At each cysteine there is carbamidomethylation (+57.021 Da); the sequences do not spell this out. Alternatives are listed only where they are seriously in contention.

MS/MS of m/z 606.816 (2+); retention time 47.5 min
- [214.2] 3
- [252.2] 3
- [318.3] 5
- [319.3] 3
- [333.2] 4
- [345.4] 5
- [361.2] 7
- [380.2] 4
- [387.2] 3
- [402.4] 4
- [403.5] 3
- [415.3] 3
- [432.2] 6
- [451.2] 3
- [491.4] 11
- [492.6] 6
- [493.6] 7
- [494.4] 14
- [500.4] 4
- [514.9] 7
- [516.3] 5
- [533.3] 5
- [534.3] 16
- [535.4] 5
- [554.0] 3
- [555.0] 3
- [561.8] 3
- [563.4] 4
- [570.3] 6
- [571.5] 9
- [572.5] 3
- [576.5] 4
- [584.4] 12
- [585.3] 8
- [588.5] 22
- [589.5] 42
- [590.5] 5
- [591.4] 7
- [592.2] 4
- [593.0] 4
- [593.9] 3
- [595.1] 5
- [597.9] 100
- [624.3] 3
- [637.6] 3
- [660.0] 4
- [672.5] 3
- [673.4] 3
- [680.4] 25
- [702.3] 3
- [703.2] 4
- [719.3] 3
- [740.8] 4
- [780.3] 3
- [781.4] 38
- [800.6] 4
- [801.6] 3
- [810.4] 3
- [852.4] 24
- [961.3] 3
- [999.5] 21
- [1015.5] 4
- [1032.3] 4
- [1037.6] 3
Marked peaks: y2 252.2 | y3 380.2 | y4 494.4 | y5 680.4 | y6 781.4 | y7 852.4 | y8 999.5 | b2 214.2 | b3 361.2 | b4 432.2 | b5 533.3 | b6 719.3 | y8-H2O++ 491.4 | b4-NH3 415.3 | b5-NH3 516.3 | b6-NH3 702.3 | b9-NH3 1015.5 | a3 333.2 | p-H2O++ 597.9
Candidates:
* VNFATWNQAR(+6.02)	near certain, 99%
Mods: a heavy SILAC label on R10
Theoretical neutral mass: 1211.6143 Da
Intensity explained: 52%
Backbone bonds with an ion: 7 of 9
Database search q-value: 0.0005
Source protein: General transcription factor IIF subunit 1 (Gtf2f1, Q3THK3)
Location: 37-46
Measured neutral mass: 1211.617 Da
Order not fixed by the main ion series: V1-N2, A9-R10

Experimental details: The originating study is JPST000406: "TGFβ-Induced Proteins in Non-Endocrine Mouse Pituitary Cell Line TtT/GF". Organism: Mus musculus. Conditions of this sample: strain: TtT/GF; material: cultured cells; silac mix: vehicle (light) and TGFβ (heavy); fraction: fraction 24. Protease used: trypsin. Tandem mass spectra were obtained on LTQ Orbitrap. The fragment scans are low resolution (about ±0.5 m/z).